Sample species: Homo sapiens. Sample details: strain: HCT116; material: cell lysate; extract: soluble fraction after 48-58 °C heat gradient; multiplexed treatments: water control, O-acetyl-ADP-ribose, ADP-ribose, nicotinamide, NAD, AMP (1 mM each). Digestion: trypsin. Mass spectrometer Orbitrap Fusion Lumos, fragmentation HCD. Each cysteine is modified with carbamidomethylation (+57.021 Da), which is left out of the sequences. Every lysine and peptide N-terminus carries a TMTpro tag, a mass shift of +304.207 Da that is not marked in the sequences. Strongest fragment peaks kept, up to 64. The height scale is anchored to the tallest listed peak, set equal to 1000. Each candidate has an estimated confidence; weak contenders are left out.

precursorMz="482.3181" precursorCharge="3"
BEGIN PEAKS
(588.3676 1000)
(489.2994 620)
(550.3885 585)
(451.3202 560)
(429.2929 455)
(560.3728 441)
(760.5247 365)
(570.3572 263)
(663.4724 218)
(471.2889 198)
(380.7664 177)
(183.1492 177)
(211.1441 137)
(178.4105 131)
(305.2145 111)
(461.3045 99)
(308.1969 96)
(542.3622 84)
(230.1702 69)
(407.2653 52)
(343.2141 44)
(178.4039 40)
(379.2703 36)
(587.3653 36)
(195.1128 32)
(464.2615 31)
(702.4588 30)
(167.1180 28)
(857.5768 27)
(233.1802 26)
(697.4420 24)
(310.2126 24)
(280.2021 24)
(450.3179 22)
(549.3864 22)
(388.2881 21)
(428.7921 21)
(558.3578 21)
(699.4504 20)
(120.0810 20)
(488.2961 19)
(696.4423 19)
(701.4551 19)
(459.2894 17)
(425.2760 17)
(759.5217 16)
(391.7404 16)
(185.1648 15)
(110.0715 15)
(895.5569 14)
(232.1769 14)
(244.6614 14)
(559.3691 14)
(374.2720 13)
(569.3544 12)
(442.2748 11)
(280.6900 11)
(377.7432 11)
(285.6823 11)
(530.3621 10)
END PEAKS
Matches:
1. PSVPPLVK (confident)
Modifications: only the fixed ones
Elemental formula: C56[13C]14H119N11[15N]4O16
Precursor mass error: +1.0 ppm
Explained intensity: 85%
Bond coverage: 6 of 7
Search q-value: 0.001
Taxon: Homo sapiens
Residues the ladder does not order: P1-S2
Peak assignments: {"167.1180": "int(PP-CO)", "183.1492": "int(PL-CO)", "195.1128": "int(PP)", "211.1441": "int(PL)", "305.2145": "tag ion", "308.1969": "int(PPL)", "310.2126": "int(PLV)", "374.2720": "a1", "380.7664": "y4^2", "407.2653": "int(VPPL)", "429.2929": "y5^2", "451.3202": "y1", "461.3045": "a2", "471.2889": "b2-H2O", "489.2994": "b2", "550.3885": "y2", "560.3728": "a3", "570.3572": "b3-H2O", "588.3676": "b3", "663.4724": "y3", "760.5247": "y4", "857.5768": "y5", "895.5569": "b6"}